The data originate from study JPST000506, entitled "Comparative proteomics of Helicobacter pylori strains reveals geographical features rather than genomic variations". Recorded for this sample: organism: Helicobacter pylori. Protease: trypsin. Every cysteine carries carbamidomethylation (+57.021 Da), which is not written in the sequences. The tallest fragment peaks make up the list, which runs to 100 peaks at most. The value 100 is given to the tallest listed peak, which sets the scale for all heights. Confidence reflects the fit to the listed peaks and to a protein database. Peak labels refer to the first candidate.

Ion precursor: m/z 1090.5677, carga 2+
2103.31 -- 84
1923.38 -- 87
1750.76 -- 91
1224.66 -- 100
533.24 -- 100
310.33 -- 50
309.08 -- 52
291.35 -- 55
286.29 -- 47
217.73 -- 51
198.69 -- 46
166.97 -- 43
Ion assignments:
533.24 y(4)
1224.66 y(10)
Leading candidate: ESVLEEAVVALELHKPCEK, 60%
Observed mass: 2179.121 Da